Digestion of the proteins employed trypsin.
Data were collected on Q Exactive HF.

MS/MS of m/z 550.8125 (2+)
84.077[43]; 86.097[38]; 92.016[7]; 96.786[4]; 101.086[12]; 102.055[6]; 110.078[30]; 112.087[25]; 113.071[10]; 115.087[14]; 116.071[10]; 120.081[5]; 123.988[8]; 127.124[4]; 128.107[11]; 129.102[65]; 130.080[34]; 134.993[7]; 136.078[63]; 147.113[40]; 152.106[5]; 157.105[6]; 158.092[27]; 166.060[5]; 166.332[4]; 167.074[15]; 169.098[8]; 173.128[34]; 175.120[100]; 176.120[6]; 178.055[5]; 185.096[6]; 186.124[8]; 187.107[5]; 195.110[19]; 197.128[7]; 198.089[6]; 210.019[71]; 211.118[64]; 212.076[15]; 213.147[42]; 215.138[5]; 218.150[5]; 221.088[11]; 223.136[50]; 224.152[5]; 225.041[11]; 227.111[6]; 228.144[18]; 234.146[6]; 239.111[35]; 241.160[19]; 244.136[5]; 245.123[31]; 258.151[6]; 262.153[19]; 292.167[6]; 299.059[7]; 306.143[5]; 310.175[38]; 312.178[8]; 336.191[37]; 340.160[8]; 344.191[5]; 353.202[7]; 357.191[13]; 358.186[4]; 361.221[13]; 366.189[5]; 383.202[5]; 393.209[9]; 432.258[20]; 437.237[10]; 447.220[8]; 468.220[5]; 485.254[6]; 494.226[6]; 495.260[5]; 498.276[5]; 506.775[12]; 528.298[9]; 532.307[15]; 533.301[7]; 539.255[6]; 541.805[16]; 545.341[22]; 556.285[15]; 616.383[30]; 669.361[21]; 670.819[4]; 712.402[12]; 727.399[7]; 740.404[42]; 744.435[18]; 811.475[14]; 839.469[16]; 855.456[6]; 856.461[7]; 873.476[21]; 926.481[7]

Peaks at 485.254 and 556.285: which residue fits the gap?
Difference 71.031, in line with alanine (A) (residue mass 71.037).

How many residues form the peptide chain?
10 residues in total.

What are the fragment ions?
175.120 → y1 +R
262.153 → y2 +S
361.221 → y3 +V
432.258 → y4 +A
545.341 → y5 +L
616.383 → y6 +A
744.435 → y7 +Q
873.476 → y8 +E
437.237 → y8^2+
228.144 → b2 +AR
357.191 → b3 +E
485.254 → b4 +Q
556.285 → b5 +A
669.361 → b6 +L
740.404 → b7 +A
839.469 → b8 +V
158.092 → y1-NH3
244.136 → y2-H2O
245.123 → y2-NH3
344.191 → y3-NH3
727.399 → y7-NH3
855.456 → y8-H2O
856.461 → y8-NH3
506.775 → y9-NH3^2+
211.118 → b2-NH3
340.160 → b3-NH3
468.220 → b4-NH3
539.255 → b5-NH3
811.475 → a8
541.805 → precursor-H2O^2+
86.097 → immonium L/I
102.055 → immonium E
112.087 → immonium R-NH3

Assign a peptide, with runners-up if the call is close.
#1 AREQALAVSR, probability 99%